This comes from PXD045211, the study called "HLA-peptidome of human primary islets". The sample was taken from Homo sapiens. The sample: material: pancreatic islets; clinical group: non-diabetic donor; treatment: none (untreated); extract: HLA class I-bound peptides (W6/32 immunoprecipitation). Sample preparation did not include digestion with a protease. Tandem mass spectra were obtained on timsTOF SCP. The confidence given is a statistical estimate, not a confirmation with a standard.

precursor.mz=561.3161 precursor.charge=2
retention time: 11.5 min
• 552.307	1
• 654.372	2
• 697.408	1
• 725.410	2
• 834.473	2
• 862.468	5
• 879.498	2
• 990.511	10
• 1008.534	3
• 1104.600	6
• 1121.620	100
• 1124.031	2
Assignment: RQQLQAHQL (0.90)
Formula: C47H80N18O14
Precursor mass error: +6.7 ppm
Explained intensity: 90%
Cleavages seen: 4 of 8
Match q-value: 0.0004
Organism: Homo sapiens
Stretches of unproven order: R1-Q5
Peak identities:
• 552.307	1 p-H2O++
• 654.372	2 b5
• 697.408	1 a6
• 725.410	2 b6
• 834.473	2 a7
• 862.468	5 b7
• 879.498	2 none
• 990.511	10 b8
• 1008.534	3 none
• 1104.600	6 none
• 1121.620	100 p
• 1124.031	2 none